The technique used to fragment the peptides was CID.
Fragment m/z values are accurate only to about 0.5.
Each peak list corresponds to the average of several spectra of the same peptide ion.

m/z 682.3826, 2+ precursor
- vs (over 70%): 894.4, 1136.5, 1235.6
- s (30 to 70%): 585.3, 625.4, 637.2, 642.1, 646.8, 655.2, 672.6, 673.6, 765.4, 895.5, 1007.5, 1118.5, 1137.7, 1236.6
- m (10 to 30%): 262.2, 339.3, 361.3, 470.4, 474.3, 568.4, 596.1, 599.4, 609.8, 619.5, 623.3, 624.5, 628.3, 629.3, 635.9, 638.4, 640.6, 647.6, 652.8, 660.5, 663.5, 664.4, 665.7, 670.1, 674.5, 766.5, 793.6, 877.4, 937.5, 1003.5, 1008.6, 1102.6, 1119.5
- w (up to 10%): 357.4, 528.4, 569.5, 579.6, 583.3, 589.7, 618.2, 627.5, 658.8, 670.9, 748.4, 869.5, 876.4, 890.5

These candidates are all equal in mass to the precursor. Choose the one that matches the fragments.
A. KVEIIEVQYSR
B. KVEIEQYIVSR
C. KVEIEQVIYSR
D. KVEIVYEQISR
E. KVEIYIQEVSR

Candidate B. A count of matched b and y ions gives 12 for A, 17 for B, 13 for C, 11 for D and 12 for E.

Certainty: firm, 99%
Assigned peaks:
262.2	y(2)
361.3	y(3)
474.3	y(4)
599.4	b(5)
618.2	y(10) 2+
637.2	y(5)
673.6	prec-H2O 2+
765.4	y(6)
766.5	y(6) M+1
876.4	y(7)-H2O
877.4	y(7)-NH3
890.5	b(7)
894.4	y(7)
895.5	y(7) M+1
1003.5	b(8)
1007.5	y(8)
1008.6	y(8) M+1
1102.6	b(9)
1136.5	y(9)
1137.7	y(9) M+1
1235.6	y(10)
1236.6	y(10) M+1